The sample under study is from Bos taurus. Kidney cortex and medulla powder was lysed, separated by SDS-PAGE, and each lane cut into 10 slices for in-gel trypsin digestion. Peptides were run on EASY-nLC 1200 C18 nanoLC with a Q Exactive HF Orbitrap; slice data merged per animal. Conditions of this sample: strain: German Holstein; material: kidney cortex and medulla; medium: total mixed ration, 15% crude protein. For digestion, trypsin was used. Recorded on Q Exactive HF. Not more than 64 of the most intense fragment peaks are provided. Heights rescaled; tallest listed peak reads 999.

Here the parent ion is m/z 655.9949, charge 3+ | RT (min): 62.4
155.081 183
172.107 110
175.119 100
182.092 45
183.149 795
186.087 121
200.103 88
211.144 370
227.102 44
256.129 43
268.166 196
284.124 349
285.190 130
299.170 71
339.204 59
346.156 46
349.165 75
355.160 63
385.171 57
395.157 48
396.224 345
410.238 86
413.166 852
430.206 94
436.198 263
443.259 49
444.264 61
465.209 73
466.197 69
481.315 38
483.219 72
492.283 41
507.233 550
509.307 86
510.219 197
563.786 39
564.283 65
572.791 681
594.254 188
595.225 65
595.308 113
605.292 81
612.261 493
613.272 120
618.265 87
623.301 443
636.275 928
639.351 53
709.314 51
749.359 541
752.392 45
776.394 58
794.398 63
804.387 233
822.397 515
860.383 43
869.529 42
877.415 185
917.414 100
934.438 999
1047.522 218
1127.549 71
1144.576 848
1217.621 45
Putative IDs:
  QAPGEEPIPLGQLEASC[Propionamide]R (0.99)
PTMs: propionamide on C17; Chemical formula: C83H136N24O29S; Calculated monoisotopic mass: 1964.9626 Da; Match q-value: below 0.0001; Protein match: Dipeptidase 1 (DPEP1, Q3SZM7); Location: 361-378; Taxon: Bos taurus; Observed mass: 1964.963 Da; Stretches of unproven order: Q1-A2, P3-E5
Fragment matches: 155.081: PG internal; 172.107: a2; 175.119: y1; 182.092: b2-H2O; 183.149: PI-CO internal; 186.087: GQ internal; 200.103: b2; 211.144: PI internal; 227.102: EP internal; 268.166: PLG internal; 284.124: PGE internal; 299.170: LGQ internal; 349.165: y2; 355.160: APGE internal; 396.224: PLGQ internal; 413.166: PGEE internal; 430.206: y7-H2O^2; 436.198: y3; 465.209: b5-H2O; 466.197: b5-NH3; 483.219: b5; 507.233: y4; 509.307: PLGQL internal; 510.219: PGEEP internal; 563.786: y10-H2O^2; 564.283: y10-NH3^2; 572.791: y10^2; 594.254: b6-H2O; 612.261: b6; 618.265: y5-H2O; 623.301: PGEEPI internal; 636.275: y5; 709.314: b7; 749.359: y6; 794.398: a8; 804.387: b8-H2O; 822.397: b8; 860.383: y7-NH3; 877.415: y7; 917.414: y8-NH3; 934.438: y8; 1047.522: y9; 1127.549: y10-NH3; 1144.576: y10; 1217.621: b12